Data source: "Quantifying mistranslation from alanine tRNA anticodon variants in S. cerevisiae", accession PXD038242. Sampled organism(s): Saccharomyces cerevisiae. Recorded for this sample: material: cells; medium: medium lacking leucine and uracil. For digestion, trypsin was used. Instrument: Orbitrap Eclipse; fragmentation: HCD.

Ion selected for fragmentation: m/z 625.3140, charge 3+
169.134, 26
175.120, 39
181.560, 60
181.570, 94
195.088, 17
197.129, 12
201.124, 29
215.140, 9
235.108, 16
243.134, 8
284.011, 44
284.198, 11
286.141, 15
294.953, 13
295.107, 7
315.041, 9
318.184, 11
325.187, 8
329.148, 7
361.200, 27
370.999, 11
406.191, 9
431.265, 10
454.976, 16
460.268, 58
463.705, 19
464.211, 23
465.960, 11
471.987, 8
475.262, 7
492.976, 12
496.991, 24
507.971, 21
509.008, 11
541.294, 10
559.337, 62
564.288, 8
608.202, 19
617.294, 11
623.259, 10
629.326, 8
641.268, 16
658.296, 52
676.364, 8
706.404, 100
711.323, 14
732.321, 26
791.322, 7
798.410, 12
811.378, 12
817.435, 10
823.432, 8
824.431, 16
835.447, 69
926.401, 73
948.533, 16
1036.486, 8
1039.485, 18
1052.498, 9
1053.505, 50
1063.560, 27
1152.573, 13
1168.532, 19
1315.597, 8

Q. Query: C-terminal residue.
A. Arginine, written R.

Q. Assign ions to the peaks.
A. 175.120 y1, 195.088 b2, 215.140 internal-LE-CO, 235.108 internal-SF, 243.134 internal-LE, 286.141 internal-K[+42.0106]D, 318.184 internal-FK[+42.0106], 361.200 y2, 406.191 b7++, 460.268 y3, 463.705 b8++, 559.337 y4, 617.294 internal-PDSFK[+42.0106], 623.259 b6-H2O, 641.268 b6, 706.404 y5, 732.321 internal-PDSFK[+42.0106]D, 811.378 b7, 817.435 y6-H2O, 835.447 y6, 926.401 b8, 948.533 y7, 1039.485 b9, 1063.560 y8, 1168.532 b10, 1315.597 b11

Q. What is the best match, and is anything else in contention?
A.
1) GHPDSFK[+42.0106]DLEFVVWR, 99%